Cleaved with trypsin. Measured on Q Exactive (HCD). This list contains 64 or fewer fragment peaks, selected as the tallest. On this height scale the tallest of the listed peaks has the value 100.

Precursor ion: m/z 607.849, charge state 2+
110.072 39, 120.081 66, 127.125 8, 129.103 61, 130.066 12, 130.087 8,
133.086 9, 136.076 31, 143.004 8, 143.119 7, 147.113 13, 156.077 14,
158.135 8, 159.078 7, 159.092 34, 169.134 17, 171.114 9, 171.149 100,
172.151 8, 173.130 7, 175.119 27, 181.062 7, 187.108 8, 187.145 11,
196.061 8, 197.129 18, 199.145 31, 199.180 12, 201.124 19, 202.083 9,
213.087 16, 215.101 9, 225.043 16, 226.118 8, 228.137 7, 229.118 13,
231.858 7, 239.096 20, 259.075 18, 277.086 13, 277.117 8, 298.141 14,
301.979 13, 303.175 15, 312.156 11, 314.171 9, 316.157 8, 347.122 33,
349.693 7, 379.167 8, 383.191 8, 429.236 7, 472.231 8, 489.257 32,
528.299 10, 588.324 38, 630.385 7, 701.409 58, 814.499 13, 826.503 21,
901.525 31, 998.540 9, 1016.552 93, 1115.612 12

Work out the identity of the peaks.
175.12 -> y1+ +R, 303.18 -> y2+ +Q, 489.26 -> y3+ +W, 588.32 -> y4+ +V, 701.41 -> y5+ +L, 814.50 -> y6+ +L, 901.53 -> y7+ +S, 1016.55 -> y8+ +D, 1115.61 -> y9+ +V, 199.15 -> b2+ +VV, 314.17 -> b3+ +D, 472.23 -> y3-NH3+, 998.54 -> y8-H2O+, 383.19 -> b4-H2O+, 171.15 -> a2+, 173.13 -> internal SL-CO, 187.11 -> internal VD-CO, 201.12 -> internal SL, 215.10 -> internal VD, 429.24 -> internal DSLL, 159.09 -> imm W, 172.15 -> a2+ iso1

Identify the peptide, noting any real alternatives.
{"VVDSLLVWQR": 0.99}

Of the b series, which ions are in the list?
b2 and b3.

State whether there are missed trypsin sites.
Zero missed sites.

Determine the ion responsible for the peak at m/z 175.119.
The peak at m/z 175.119 belongs to y1+, i.e. the last residue (R), charge 1+.